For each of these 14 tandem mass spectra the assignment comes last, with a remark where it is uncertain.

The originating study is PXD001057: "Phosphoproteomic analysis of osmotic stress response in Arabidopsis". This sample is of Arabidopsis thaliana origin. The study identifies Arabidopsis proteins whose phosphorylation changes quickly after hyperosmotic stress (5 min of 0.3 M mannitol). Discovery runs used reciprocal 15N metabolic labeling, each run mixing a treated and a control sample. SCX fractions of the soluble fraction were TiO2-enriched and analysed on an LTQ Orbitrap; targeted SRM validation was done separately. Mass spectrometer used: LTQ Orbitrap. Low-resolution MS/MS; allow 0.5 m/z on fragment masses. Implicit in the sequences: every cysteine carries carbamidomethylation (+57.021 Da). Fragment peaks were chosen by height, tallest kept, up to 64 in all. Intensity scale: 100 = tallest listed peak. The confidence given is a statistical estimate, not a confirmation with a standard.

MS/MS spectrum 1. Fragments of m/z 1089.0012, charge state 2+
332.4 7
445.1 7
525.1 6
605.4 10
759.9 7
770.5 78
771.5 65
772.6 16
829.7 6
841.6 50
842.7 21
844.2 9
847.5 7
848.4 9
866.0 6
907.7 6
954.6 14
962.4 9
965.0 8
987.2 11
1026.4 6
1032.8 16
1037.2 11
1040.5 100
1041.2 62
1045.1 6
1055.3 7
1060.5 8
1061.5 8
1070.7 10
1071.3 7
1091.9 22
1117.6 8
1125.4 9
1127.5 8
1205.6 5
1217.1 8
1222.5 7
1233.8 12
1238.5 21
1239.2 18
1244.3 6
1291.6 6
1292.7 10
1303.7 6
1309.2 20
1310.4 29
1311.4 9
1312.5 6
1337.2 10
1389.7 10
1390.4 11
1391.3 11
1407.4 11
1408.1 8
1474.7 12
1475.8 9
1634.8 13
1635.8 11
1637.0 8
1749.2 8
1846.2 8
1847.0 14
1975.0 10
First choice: T(ph)FTICGNADYLAPEIVQGK - low; TFT(ph)ICGNADYLAPEIVQGK - low
Protein: Protein phosphatase 2C and cyclic nucleotide-binding/kinase domain-containing protein (At2g20050/At2g20040, Q9SL76)
Assigned peaks (best match): 770.5 is y7 | 841.6 is y8 +A | 954.6 is y9 +L | 1117.6 is y10 +Y | 1303.7 is y12 +AD | 1474.7 is y14 +GN | 1634.8 is y15 +C | 1060.5 is b9 | 445.1 is b4-H3PO4 | 525.1 is b4-H2O | 605.4 is b5-H3PO4 | 847.5 is b8-H3PO4 | 962.4 is b9-H3PO4 | 1125.4 is b10-H3PO4 | 1205.6 is b10-H2O | 1238.5 is b11-H3PO4 | 1040.5 is p-H3PO4(2+) | 842.7 is y8 M+1 | 1475.8 is y14 M+1 | 1635.8 is y15 M+1

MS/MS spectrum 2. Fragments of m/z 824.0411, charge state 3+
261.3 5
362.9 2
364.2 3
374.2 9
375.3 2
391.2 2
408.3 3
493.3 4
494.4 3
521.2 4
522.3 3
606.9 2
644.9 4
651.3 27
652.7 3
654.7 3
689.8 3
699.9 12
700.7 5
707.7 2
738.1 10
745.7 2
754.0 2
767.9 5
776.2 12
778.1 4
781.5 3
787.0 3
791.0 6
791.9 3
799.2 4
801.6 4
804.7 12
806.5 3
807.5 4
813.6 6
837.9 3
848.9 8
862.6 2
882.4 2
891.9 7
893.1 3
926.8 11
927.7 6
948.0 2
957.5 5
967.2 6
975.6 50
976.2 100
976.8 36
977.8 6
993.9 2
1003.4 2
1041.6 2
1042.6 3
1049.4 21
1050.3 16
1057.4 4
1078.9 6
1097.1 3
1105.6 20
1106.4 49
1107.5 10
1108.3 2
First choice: unknown

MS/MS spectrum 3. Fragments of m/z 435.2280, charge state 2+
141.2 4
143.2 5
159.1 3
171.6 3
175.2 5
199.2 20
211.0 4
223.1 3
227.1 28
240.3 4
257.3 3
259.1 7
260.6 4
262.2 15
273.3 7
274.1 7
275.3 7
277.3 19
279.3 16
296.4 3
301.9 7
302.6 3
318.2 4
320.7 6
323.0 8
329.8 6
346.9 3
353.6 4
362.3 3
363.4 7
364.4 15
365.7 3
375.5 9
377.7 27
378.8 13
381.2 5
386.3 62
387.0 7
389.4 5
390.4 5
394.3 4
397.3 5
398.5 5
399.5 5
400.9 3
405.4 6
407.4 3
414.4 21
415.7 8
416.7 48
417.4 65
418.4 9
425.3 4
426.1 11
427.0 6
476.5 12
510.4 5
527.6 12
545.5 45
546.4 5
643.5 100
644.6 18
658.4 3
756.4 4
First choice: ILS(ph)TLSR - high
Protein: Soluble inorganic pyrophosphatase 3 (PPA3, O82793)
Assigned peaks: 175.2 is y1 +R | 262.2 is y2 +S | 375.5 is y3 +L | 476.5 is y4 +T | 643.5 is y5 +S(ph) | 227.1 is b2 +IL | 394.3 is b3 +S(ph) | 545.5 is y5-H3PO4 | 658.4 is y6-H3PO4 | 296.4 is b3-H3PO4 | 397.3 is b4-H3PO4 | 510.4 is b5-H3PO4 | 199.2 is a2 | 386.3 is p-H3PO4(2+) | 546.4 is y5-H3PO4 M+1 | 644.6 is y5 M+1

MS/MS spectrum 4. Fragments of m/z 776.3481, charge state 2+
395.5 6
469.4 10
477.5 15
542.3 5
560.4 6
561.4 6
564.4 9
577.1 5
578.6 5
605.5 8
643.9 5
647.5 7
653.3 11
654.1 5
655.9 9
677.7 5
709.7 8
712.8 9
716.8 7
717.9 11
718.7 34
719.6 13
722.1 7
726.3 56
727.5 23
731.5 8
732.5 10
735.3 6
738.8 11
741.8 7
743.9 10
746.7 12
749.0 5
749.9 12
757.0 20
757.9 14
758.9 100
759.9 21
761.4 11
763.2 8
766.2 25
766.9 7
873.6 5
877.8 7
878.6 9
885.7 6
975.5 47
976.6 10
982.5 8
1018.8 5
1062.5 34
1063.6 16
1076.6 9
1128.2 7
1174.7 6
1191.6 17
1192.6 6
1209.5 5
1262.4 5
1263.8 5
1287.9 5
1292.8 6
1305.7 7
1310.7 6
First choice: QLTFSPSFS(ph)SQSR - medium; QLTFSPS(ph)FSSQSR - very low; QLTFSPSFSSQS(ph)R - very low
Protein: DDB1- and CUL4-associated factor homolog 1 (DCAF1, Q9M086)
Assigned peaks (best match): 477.5 is y4 | 878.6 is y7 +SFS(ph) | 975.5 is y8 +P | 1062.5 is y9 +S | 1209.5 is y10 +F | 605.5 is y10(2+) | 1310.7 is y11 +T | 655.9 is y11(2+) | 761.4 is b7 | 1191.6 is y10-H2O | 560.4 is b5-NH3 | 976.6 is y8 M+1 | 1063.6 is y9 M+1

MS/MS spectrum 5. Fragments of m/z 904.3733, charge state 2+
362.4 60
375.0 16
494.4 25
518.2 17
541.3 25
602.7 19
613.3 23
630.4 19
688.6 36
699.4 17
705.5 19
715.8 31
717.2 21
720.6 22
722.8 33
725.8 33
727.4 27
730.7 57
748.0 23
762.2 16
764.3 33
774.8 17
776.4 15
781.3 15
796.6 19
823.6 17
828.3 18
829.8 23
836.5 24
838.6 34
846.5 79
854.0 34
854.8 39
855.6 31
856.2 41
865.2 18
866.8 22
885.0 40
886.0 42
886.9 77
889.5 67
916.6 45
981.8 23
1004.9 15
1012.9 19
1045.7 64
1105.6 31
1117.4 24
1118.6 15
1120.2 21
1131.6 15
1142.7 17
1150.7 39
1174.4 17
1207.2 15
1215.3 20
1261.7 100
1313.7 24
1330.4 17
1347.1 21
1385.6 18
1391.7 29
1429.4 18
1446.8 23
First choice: YS(ph)SESEENNLNVSQK - low; YSS(ph)ESEENNLNVSQK - low
Protein: Auxin transport protein BIG (BIG, Q9SRU2)
Assigned peaks (best match): 362.4 is y3 +SQK | 688.6 is y6 +LNV | 916.6 is y8 +NN | 1045.7 is y9 +E | 1261.7 is y11 +SE | 1446.8 is b12

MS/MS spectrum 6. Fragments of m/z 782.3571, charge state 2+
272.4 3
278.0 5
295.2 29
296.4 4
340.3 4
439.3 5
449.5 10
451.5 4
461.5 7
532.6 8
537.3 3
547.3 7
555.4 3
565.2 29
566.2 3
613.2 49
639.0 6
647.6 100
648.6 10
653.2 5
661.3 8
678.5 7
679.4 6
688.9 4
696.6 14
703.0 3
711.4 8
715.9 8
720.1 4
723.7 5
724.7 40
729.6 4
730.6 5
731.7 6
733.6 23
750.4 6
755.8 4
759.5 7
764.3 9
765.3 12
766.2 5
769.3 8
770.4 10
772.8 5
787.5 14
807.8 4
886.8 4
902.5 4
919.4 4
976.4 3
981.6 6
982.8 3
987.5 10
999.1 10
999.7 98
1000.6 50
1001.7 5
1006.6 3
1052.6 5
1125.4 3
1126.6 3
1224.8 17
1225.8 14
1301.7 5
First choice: ATS(ph)PQPDGPTAGGSLK - high
Protein: Dynamin-2A (DRP2A, Q9SE83)
Assigned peaks: 461.5 is y5 | 532.6 is y6 +A | 730.6 is y8 +PT | 787.5 is y9 +G | 902.5 is y10 +D | 999.7 is y11 +P | 1224.8 is y13 +PQ | 613.2 is y13(2+) | 696.6 is y14(2+) +S(ph) | 340.3 is b3 +ATS(ph) | 565.2 is b5 +PQ | 770.4 is y9-NH3 | 981.6 is y11-H2O | 647.6 is y14-H3PO4(2+) | 547.3 is b5-H2O | 679.4 is b7-H3PO4 | 759.5 is b7-H2O | 537.3 is a5 | 733.6 is p-H3PO4(2+) | 566.2 is b5 M+1 | 982.8 is y11-H2O M+1 | 1000.6 is y11 M+1 | 1225.8 is y13 M+1

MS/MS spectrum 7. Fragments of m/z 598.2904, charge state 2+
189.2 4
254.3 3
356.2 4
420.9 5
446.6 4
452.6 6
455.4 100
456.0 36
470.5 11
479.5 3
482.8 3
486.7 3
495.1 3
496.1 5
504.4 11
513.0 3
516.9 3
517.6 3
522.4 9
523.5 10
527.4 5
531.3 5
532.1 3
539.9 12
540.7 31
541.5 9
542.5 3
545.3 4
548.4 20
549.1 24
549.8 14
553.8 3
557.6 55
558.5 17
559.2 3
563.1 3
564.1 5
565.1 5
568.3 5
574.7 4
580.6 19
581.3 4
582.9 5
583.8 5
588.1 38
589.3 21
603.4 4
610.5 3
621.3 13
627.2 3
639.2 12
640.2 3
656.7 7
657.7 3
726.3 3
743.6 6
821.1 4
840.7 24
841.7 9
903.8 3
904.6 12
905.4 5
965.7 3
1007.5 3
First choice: STS(ph)PSVSPVVR - high
Assigned peaks: 470.5 is y4 | 557.6 is y5 +S | 743.6 is y7 +SV | 840.7 is y8 +P | 504.4 is y9(2+) +S(ph) | 189.2 is b2 +ST | 356.2 is b3 +S(ph) | 639.2 is b6 +PSV | 455.4 is y9-H3PO4(2+) | 522.4 is b5-H2O | 621.3 is b6-H2O | 904.6 is b9-H2O | 558.5 is y5 M+1 | 640.2 is b6 M+1 | 841.7 is y8 M+1 | 905.4 is b9-H2O M+1

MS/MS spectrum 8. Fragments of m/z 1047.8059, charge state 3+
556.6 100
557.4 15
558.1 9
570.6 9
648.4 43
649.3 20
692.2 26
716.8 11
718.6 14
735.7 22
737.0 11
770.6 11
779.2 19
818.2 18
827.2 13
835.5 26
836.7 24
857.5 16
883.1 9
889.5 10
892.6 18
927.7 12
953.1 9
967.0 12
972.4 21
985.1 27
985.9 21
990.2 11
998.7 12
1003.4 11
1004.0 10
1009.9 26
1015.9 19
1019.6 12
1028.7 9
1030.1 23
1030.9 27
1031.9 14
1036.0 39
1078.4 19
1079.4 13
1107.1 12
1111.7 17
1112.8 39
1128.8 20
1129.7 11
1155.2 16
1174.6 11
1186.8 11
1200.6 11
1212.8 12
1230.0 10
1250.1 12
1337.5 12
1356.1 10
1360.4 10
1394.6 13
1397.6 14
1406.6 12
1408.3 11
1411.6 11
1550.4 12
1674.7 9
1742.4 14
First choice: no peptide assigned

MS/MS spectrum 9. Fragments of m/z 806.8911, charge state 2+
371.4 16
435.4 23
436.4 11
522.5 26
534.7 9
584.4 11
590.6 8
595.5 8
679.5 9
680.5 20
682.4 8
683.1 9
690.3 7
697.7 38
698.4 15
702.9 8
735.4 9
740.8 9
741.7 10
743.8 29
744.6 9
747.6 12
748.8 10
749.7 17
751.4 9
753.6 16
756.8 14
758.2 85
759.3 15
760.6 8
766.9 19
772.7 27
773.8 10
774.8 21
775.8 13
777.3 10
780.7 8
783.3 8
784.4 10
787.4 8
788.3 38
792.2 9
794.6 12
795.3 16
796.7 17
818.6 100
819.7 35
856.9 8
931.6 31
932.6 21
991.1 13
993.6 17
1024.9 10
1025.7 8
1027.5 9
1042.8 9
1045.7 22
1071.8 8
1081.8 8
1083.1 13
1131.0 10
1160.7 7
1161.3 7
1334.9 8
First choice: no peptide assigned

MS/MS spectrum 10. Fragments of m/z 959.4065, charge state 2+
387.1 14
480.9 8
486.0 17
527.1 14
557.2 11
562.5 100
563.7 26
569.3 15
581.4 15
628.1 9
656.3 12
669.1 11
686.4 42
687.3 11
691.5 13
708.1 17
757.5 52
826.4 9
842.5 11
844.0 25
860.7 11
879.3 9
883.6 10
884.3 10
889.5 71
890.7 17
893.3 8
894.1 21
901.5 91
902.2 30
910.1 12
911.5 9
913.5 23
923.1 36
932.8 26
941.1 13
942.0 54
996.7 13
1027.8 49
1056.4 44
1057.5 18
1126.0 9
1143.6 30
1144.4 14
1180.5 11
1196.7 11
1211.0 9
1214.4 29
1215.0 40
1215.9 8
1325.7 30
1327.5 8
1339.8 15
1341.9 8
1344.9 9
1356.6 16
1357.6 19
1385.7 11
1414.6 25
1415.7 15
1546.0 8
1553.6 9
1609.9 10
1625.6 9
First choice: ETSSVAEASS(ph)PTESQATR - fairly high; ETSSVAEAS(ph)SPTESQATR - very low
Assigned peaks (best match): 562.5 is y5 | 691.5 is y6 +E | 889.5 is y8 +PT | 1056.4 is y9 +S(ph) | 1143.6 is y10 +S | 1214.4 is y11 +A | 1414.6 is y13 +AE | 708.1 is y13(2+) | 1356.6 is b13 | 387.1 is b4-H2O | 557.2 is b6-H2O | 686.4 is b7-H2O | 1553.6 is b15-H2O | 1625.6 is b16-NH3 | 757.5 is y14(2+) or b8-H2O | 687.3 is b7-H2O M+1 | 890.7 is y8 M+1 | 1057.5 is y9 M+1

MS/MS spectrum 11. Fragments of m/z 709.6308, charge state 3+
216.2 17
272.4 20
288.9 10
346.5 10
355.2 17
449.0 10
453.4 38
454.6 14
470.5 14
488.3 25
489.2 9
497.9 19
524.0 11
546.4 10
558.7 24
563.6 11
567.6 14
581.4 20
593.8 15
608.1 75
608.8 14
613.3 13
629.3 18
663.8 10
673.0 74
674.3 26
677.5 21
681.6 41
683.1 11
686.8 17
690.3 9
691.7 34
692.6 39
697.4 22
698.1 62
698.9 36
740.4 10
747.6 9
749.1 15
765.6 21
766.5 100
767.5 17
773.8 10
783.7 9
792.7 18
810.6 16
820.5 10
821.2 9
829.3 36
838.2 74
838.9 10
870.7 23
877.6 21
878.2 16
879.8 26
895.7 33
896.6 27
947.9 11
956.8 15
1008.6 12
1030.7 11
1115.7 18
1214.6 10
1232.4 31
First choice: SQGSQGSGDGQGSVEGQQT(ph)PR - high
Protein: E3 ubiquitin-protein ligase RING1-like (At3g19950, Q8LPN7)
Assigned peaks: 272.4 is y2 +PR | 453.4 is y3 +T(ph) | 581.4 is y4 +Q | 766.5 is y6 +GQ | 895.7 is y7 +E | 497.9 is y8(2+) +V | 820.5 is y16(2+) | 956.8 is y19(2+) +GSQ | 216.2 is b2 +SQ | 488.3 is b5 +GSQ | 524.0 is b12(2+) | 567.6 is b13(2+) +S | 681.6 is b15(2+) +VE | 838.2 is b18(2+) +GQQ | 1214.6 is b14-H2O | 608.1 is b14-H2O(2+) | 829.3 is b18-H2O(2+) | 879.8 is b19-H3PO4(2+) | 454.6 is y3 M+1 | 489.2 is b5 M+1 | 767.5 is y6 M+1

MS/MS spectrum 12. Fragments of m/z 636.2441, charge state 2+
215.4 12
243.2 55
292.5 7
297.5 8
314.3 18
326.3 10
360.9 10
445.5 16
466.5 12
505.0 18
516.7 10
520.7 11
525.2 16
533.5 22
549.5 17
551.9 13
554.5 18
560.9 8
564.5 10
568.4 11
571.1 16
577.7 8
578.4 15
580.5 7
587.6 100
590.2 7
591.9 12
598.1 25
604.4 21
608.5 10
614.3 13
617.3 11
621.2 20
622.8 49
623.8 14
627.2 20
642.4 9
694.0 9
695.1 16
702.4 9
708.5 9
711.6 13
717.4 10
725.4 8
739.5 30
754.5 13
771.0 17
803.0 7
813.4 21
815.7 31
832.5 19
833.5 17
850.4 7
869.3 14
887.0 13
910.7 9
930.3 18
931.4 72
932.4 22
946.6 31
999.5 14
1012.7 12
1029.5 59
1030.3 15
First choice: IEVDS(ph)DGDGER - high
Assigned peaks: 533.5 is y5 | 815.7 is y7 +S(ph)D | 930.3 is y8 +D | 1029.5 is y9 +V | 243.2 is b2 +IE | 739.5 is b6 | 717.4 is y7-H3PO4 | 832.5 is y8-H3PO4 | 931.4 is y9-H3PO4 | 813.4 is b8-H3PO4 | 999.5 is b10-H3PO4 | 215.4 is a2 | 314.3 is a3 | 587.6 is p-H3PO4(2+) | 932.4 is y9-H3PO4 M+1 | 1030.3 is y9 M+1

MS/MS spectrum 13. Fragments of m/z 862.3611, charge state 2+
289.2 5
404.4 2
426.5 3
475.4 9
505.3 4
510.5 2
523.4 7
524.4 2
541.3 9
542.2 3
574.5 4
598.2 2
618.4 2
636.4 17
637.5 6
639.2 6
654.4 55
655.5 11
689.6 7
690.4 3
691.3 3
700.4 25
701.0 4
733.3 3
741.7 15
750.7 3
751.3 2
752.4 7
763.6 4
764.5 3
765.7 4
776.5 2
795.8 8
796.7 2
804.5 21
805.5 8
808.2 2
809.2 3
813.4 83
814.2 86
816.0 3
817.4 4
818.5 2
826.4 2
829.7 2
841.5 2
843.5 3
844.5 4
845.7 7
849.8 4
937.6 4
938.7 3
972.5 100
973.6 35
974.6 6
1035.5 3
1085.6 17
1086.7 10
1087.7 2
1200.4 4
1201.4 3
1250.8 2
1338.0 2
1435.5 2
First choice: GST(ph)PTDLPGEDVADNR - low; GS(ph)TPTDLPGEDVADNR - very low; GSTPT(ph)DLPGEDVADNR - very low
Protein: NADP-dependent malic enzyme 2 (NADP-ME2, Q9LYG3)
Assigned peaks (best match): 289.2 is y2 +NR | 404.4 is y3 +D | 475.4 is y4 +A | 574.5 is y5 +V | 689.6 is y6 +D | 972.5 is y9 +PGE | 1085.6 is y10 +L | 639.2 is b6 | 752.4 is b7 +L | 1035.5 is b10 +PGE | 1435.5 is b14 | 741.7 is y14-H3PO4(2+) | 426.5 is b5-H3PO4 | 541.3 is b6-H3PO4 | 654.4 is b7-H3PO4 | 751.3 is b8-H3PO4 | 937.6 is b10-H3PO4 | 813.4 is p-H3PO4(2+) | 542.2 is b6-H3PO4 M+1 | 655.5 is b7-H3PO4 M+1 | 690.4 is y6 M+1 | 938.7 is b10-H3PO4 M+1 | 973.6 is y9 M+1 | 1086.7 is y10 M+1

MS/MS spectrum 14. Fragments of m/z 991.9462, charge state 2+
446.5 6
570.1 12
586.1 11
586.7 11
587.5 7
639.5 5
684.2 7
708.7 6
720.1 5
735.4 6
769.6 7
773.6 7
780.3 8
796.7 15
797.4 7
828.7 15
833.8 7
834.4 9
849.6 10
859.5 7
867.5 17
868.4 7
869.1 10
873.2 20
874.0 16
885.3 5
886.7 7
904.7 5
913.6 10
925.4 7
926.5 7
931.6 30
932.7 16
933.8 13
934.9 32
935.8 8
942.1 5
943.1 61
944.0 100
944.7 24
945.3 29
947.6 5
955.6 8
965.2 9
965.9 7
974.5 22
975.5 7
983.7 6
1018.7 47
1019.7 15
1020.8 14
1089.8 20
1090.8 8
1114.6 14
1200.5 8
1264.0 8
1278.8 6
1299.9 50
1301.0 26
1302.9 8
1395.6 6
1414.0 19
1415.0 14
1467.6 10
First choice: AS(ph)PSFNPLASPDSDAGIEK - fairly high
Protein: Mechanosensitive ion channel protein 9 (MSL9, Q84M97)
Assigned peaks: 446.5 is y4 | 834.4 is y8 | 931.6 is y9 +P | 1018.7 is y10 +S | 1089.8 is y11 +A | 1299.9 is y13 +PL | 1414.0 is y14 +N | 873.2 is y17(2+) +PSF | 684.2 is b6 | 913.6 is y9-H2O | 796.7 is b8-H3PO4 | 867.5 is b9-H3PO4 | 947.6 is b9-H2O | 943.1 is p-H3PO4(2+) | 868.4 is b9-H3PO4 M+1 | 932.7 is y9 M+1 | 1019.7 is y10 M+1 | 1090.8 is y11 M+1 | 1301.0 is y13 M+1 | 1415.0 is y14 M+1